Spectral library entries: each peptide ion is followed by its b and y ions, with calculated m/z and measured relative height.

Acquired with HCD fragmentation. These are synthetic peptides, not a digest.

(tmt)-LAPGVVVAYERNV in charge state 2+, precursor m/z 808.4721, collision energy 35
[232.129,2%] = y2
[343.254,100%] = b1
[388.230,19%] = y3
[414.291,94%] = b2
[568.366,7%] = b4
[667.434,22%] = b5
[680.336,5%] = y5
[692.911,10%] = b11^2
[751.373,7%] = y6
[766.502,21%] = b6
[850.442,9%] = y7
[865.571,8%] = b7
[936.608,9%] = b8
[949.510,7%] = y8
[1105.600,6%] = y10
[1202.653,55%] = y11
[1228.714,4%] = b10
[1273.690,30%] = y12

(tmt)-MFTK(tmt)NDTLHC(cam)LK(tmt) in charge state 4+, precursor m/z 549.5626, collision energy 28
[325.199,17%] = y3^2
[361.211,2%] = b1
[376.276,45%] = y1
[393.728,81%] = y4^2
[450.270,5%] = y5^2
[483.796,7%] = b4^2
[489.360,55%] = y2
[500.794,33%] = y6^2
[516.287,62%] = b9^3
[540.817,7%] = b5^2
[569.630,45%] = b10^3
[598.331,67%] = b6^2
[607.325,7%] = b11^3
[612.346,2%] = y11^3
[648.855,48%] = b7^2
[649.390,81%] = y3
[705.397,100%] = b8^2
[773.926,12%] = b9^2
[786.449,10%] = y4

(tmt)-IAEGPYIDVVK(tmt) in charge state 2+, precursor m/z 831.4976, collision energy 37
[343.254,80%] = b1
[376.276,100%] = y1
[414.291,57%] = b2
[475.344,43%] = y2
[543.334,81%] = b3
[574.413,81%] = y3
[600.355,46%] = b4
[689.440,46%] = y4
[697.408,5%] = b5
[802.524,18%] = y5
[860.472,30%] = b6
[965.587,8%] = y6
[973.556,18%] = b7
[1062.640,27%] = y7
[1088.583,81%] = b8
[1119.661,48%] = y8
[1187.651,27%] = b9
[1248.704,20%] = y9
[1286.719,23%] = b10
[1319.741,40%] = y10

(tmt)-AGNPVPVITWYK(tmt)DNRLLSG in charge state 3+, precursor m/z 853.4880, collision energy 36
[301.207,15%] = b1
[358.229,9%] = b2
[472.272,100%] = b3
[569.324,15%] = b4
[647.869,5%] = y9^2
[659.383,55%] = y6
[668.393,58%] = b5
[740.909,4%] = y10^2
[774.410,7%] = y7
[791.433,12%] = y11^2
[847.975,5%] = y12^2
[864.514,13%] = b7
[893.027,7%] = b12^2
[946.036,34%] = y14^2
[950.540,25%] = b13^2
[1044.096,16%] = y16^2
[1078.646,4%] = b9
[1129.628,4%] = y18^2
[1131.668,5%] = y8
[1294.732,7%] = y9
[1480.811,7%] = y10
[1581.859,10%] = y11
[1694.943,3%] = y12
[1891.064,8%] = y14

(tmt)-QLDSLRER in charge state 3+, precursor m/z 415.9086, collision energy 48
[175.119,93%] = y1
[230.635,3%] = y3^2
[287.177,5%] = y4^2
[304.162,32%] = y2
[330.693,36%] = y5^2
[358.229,100%] = b1
[388.206,2%] = y6^2
[444.749,1%] = y7^2
[471.313,13%] = b2
[586.340,20%] = b3
[660.379,1%] = y5
[673.372,3%] = b4

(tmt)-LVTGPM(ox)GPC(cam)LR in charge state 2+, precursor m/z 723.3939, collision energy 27
[175.119,32%] = y1
[288.203,4%] = y2
[343.254,100%] = b1
[442.323,94%] = b2
[543.370,38%] = b3
[545.286,5%] = y4
[552.270,3%] = y10^2
[600.392,31%] = b4
[602.308,13%] = y5
[844.480,13%] = b6
[846.396,12%] = y7
[901.501,12%] = b7
[903.418,15%] = y8
[1004.465,29%] = y9
[1103.534,25%] = y10
[1158.585,5%] = b9
[1271.669,5%] = b10

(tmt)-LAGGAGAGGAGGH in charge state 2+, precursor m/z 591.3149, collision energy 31
[156.077,100%] = y1
[213.098,32%] = y2
[270.120,38%] = y3
[341.157,12%] = y4
[343.254,15%] = b1
[398.178,10%] = y5
[414.291,11%] = b2
[455.200,15%] = y6
[471.313,4%] = b3
[526.237,4%] = y7
[528.334,5%] = b4
[583.258,6%] = y8
[599.371,11%] = b5
[654.295,1%] = y9
[656.393,10%] = b6
[711.317,2%] = y10
[727.430,13%] = b7
[768.338,4%] = y11
[784.451,9%] = b8
[839.375,6%] = y12
[841.473,13%] = b9
[912.510,17%] = b10
[969.531,15%] = b11
[1026.553,36%] = b12